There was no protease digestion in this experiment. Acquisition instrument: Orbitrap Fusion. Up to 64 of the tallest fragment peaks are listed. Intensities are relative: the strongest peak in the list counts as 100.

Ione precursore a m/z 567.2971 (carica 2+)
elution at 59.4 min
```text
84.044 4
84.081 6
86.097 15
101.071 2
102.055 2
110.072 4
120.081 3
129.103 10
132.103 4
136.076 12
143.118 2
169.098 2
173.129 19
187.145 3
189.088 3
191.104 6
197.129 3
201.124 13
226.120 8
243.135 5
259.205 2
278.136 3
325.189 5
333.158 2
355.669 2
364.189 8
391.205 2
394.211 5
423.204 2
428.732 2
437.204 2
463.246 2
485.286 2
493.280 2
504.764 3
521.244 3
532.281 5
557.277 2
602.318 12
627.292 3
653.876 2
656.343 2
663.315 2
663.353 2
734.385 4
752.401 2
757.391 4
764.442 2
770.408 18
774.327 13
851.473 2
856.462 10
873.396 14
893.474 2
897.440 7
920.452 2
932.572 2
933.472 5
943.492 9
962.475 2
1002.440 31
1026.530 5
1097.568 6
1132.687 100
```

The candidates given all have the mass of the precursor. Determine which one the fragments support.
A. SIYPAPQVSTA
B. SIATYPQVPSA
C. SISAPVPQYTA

The answer is SIYPAPQVSTA, option A.

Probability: 99%
Ion assignments:
173.13,a(2)
770.41,y(8)
86.10,imm L/I
201.12,b(2)
136.08,imm Y
602.32,y(6)
856.46,b(8)
943.49,b(9)
364.19,b(3)
191.10,y(2)
325.19,internal-PQV
1026.53,b(10)-H2O
394.21,internal-PAPQ
933.47,y(9)
532.28,b(5)
84.04,imm Q-NH3
757.39,b(7)
278.14,y(3)
493.28,internal-PAPQV
101.07,imm Q
752.40,y(8)-H2O
Likely co-fragmented peptide: FLHDNM[+15.9949]VEI [z=2] - y(1) 132.10, b(5) 627.29, b(6) 774.33, b(7) 873.40, b(8) 1002.44